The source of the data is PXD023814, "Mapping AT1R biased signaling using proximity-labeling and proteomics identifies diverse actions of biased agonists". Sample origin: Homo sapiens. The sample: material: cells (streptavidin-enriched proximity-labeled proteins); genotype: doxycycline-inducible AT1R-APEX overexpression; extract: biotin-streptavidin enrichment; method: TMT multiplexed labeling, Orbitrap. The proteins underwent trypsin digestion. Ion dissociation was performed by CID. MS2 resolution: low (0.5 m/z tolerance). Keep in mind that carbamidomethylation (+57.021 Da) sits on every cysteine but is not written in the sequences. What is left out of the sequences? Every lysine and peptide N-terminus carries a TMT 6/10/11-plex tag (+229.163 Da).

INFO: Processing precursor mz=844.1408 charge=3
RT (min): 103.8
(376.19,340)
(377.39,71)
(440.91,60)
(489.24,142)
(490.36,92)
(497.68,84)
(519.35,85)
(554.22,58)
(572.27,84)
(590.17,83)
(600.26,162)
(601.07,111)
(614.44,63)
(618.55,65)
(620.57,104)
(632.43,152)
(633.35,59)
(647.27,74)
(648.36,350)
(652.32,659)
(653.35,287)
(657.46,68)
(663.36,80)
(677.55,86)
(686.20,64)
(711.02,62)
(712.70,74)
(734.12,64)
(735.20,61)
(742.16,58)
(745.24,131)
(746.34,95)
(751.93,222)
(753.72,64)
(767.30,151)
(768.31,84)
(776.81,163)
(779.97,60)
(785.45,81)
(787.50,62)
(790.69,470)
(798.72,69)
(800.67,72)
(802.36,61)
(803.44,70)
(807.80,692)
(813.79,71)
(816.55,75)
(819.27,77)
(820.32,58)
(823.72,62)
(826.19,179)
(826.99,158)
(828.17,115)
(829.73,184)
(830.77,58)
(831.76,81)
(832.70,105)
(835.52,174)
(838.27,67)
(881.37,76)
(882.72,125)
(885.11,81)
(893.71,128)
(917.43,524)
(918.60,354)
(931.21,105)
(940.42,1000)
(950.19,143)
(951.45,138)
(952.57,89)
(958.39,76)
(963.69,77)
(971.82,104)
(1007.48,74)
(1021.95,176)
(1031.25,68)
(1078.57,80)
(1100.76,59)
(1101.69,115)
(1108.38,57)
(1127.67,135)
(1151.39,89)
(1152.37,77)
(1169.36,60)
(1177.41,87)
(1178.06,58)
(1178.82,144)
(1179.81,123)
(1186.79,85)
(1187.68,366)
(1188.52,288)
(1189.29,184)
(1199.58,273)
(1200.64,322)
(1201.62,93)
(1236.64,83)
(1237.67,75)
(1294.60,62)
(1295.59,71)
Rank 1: TSTILGDITSIPELADYIK + a sodium ion in place of a proton (+21.982 Da) (site open), 0.90
Protein match: Fermitin family homolog 2 (FERMT2, Q96AC1)
Position in protein: 362-380
Explained peaks:
940.42	b16++
807.80	y12++
652.32	y3+
917.43	b7+
790.69	b13++
918.60	b7+ 13C
376.19	y1+
1200.64	b10-H2O+
653.35	y3+ 13C
1199.58	y8+
1021.95	b17++
600.26	y8++
632.43	b4+
767.30	y4+
950.19	y15++
489.24	y2+
951.45	y6+
893.71	y14++
882.72	b15++
1201.62	b10-H2O+ 13C
952.57	y6+ 13C
519.35	b3+
768.31	y4+ 13C
377.39	y1+ 13C
1295.59	y9-NH3+
1294.60	y9-H2O+
802.36	b6+
633.35	b4+ 13C
1100.76	y18++